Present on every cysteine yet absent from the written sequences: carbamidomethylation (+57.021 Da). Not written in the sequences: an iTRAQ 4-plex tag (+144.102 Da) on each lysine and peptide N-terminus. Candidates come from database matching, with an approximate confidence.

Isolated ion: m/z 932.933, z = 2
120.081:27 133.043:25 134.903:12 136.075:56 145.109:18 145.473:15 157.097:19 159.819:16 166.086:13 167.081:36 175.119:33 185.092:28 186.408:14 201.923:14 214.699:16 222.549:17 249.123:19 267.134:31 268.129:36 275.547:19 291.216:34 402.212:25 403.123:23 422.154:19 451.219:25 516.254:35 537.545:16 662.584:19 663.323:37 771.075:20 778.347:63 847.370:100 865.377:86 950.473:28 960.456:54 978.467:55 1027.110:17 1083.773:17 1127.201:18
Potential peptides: {"EGANFDSIYICPSTF": "secure, 99%"}
Modifications: only the fixed ones; Chemical formula: C81[13C]3H121N18[15N]O27S; Calculated monoisotopic mass: 1863.8471 Da; Matched intensity: 67%; Backbone bonds with an ion: 9 of 14; Protein: Protein deacetylase HDAC6 (Hdac6, Q9Z2V5); Observed mass: 1863.851 Da; Order not shown by the fragments: E1-A3, Y9-C11, P12-S13
Peak assignments:
F immonium	120.081
C(cam) immonium	133.043
Y immonium	136.075
whole tag	145.109
int PS-CO	157.097
y1	166.086
int PS-H2O	167.081
int PS	185.092
y2-H2O	249.123
y2	267.134
b3	402.212
y4	451.219
b4	516.254
b5	663.323
b6	778.347
b7-H2O	847.370
b7	865.377
a8	950.473
b8-H2O	960.456
b8	978.467

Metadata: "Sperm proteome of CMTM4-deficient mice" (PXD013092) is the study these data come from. Sampled organism(s): Mus musculus. Experimental condition: material: sperm; itraq mix: Cmtm4 knockout and wild type. Cleavage enzyme: trypsin. What were the spectra measured on? Q Exactive.